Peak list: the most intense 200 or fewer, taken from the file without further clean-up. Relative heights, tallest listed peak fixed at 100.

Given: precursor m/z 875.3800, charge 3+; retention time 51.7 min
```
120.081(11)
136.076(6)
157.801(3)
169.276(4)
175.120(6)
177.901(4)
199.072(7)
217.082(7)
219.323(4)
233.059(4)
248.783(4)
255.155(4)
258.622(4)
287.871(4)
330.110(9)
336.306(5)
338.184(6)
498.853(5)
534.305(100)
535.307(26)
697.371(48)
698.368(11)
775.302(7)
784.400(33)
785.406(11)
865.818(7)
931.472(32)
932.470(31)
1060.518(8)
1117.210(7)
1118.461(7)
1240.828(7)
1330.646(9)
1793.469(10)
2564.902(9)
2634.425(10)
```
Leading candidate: SSLEDNEDDIVEMSEFSYPVYR (confidence 90%)
Modified residues: none | Backbone bonds with an ion: 9 of 21 | Taxon: Homo sapiens | Neutral mass: 2623.118 Da
Fragment matches:
F immonium: 120.081
Y immonium: 136.076
y1: 175.120
int SE-18: 199.072
int SE: 217.082
y2: 338.184
y4: 534.305
y4 iso1: 535.307
y5: 697.371
y5 iso1: 698.368
b7: 775.302
y6: 784.400
y6 iso1: 785.406
y7: 931.472
y7 iso1: 932.470
y8: 1060.518
b10: 1118.461

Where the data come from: Species sampled: Homo sapiens. Proteolysis was carried out with trypsin. Frag. method: HCD.